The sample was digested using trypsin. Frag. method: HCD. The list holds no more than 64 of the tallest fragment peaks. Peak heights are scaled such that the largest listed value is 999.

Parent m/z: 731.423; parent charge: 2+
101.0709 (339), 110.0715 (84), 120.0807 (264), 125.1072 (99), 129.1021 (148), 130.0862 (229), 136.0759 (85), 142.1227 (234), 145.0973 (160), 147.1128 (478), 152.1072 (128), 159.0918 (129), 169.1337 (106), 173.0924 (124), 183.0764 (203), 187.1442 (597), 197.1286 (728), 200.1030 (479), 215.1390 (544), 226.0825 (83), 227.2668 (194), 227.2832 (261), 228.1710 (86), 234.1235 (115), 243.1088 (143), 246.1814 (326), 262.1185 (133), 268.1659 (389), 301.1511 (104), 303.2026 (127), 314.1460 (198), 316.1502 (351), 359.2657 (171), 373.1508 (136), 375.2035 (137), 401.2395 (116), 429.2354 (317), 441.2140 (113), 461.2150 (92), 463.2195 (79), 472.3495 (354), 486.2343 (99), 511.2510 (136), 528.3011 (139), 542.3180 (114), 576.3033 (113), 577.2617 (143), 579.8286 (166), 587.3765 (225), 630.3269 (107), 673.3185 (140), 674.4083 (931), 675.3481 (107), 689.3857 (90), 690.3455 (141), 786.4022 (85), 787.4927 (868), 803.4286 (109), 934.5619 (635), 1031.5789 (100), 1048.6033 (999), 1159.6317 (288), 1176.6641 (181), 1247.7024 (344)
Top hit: LTAQNFISDLLVK - 0.99
Molecular formula: C67H112N16O20
Theoretical neutral mass: 1460.8239 Da
Share of listed intensity explained: 78%
Backbone bonds with an ion: 11 of 12
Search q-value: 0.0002
Termini: one end was not made by the enzyme
Assigned peaks:
ion	m/z
Q immonium	101.0709
F immonium	120.0807
y1-H2O	129.1021
y1-NH3	130.0862
int TA-CO	145.0973
y1	147.1128
int TA	173.0924
a2	187.1442
b2-H2O	197.1286
int AQ	200.1030
b2	215.1390
y2-H2O	228.1710
int NF-CO	234.1235
int QN	243.1088
y2	246.1814
int NF	262.1185
b3-H2O	268.1659
int TAQ	301.1511
int AQN	314.1460
int ISD	316.1502
y3	359.2657
int NFI	375.2035
int ISDL	429.2354
int AQNF	461.2150
int FISD	463.2195
y4	472.3495
b5-NH3	511.2510
y10-H2O^2	579.8286
y5	587.3765
y6	674.4083
b6	675.3481
y7	787.4927
y8	934.5619
y9-NH3	1031.5789
y9	1048.6033
y10-NH3	1159.6317
y10	1176.6641
y11	1247.7024